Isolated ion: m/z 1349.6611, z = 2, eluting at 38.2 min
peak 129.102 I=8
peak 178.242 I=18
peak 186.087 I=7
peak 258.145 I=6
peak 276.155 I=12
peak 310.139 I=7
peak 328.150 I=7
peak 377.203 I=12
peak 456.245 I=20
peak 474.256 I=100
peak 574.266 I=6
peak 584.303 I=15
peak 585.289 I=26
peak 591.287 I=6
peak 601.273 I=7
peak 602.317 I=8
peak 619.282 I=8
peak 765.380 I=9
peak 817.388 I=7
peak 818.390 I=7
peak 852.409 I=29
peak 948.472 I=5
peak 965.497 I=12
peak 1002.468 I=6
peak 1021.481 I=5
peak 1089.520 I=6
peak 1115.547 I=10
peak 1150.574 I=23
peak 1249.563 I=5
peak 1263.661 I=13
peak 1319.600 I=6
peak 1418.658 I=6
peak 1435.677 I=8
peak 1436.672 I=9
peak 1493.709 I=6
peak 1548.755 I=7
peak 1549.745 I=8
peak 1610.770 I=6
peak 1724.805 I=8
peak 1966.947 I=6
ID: AASGQGFIGK[Carbamidomethyl]DC[Carbamidomethyl]SVIGQLSYQPTEK
Probability correct: 35%
Lower-ranked matches: AASGQGFIGK[Carbamidomethyl]DC[Carbamidomethyl]SVIGQISYQPTEK, probability 35%
Labelled peaks (top candidate):
peak 129.102 I=8 [y1-H2O]
peak 178.242 I=18 [unknown]
peak 186.087 I=7 [int GQ]
peak 258.145 I=6 [y2-H2O]
peak 276.155 I=12 [y2]
peak 310.139 I=7 [int PTE-H2O]
peak 328.150 I=7 [int PTE]
peak 377.203 I=12 [y3]
peak 456.245 I=20 [y4-H2O]
peak 474.256 I=100 [y4]
peak 574.266 I=6 [unknown]
peak 584.303 I=15 [y5-H2O]
peak 585.289 I=26 [y5-NH3]
peak 591.287 I=6 [a7]
peak 601.273 I=7 [b7-H2O]
peak 602.317 I=8 [y5]
peak 619.282 I=8 [b7]
peak 765.380 I=9 [y6]
peak 817.388 I=7 [unknown]
peak 818.390 I=7 [unknown]
peak 852.409 I=29 [y7]
peak 948.472 I=5 [y8-NH3]
peak 965.497 I=12 [y8]
peak 1002.468 I=6 [unknown]
peak 1021.481 I=5 [unknown]
peak 1089.520 I=6 [b11]
peak 1115.547 I=10 [unknown]
peak 1150.574 I=23 [y10]
peak 1249.563 I=5 [b12]
peak 1263.661 I=13 [y11]
peak 1319.600 I=6 [unknown]
peak 1418.658 I=6 [b14-NH3]
peak 1435.677 I=8 [b14]
peak 1436.672 I=9 [b14 13C]
peak 1493.709 I=6 [unknown]
peak 1548.755 I=7 [b15]
peak 1549.745 I=8 [b15 13C]
peak 1610.770 I=6 [unknown]
peak 1724.805 I=8 [y15]
peak 1966.947 I=6 [y17]

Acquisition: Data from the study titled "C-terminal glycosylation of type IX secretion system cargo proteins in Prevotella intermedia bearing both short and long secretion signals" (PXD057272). Biological source: Prevotella intermedia ATCC 25611 = DSM 20706. Sample conditions: strain: ATCC 25611; medium: brain-heart infusion and tryptic soy broth with hemin, vitamin K and cysteine; time: 24 h growth. The peptides result from digestion with trypsin. MS/MS acquired on Orbitrap Fusion Lumos.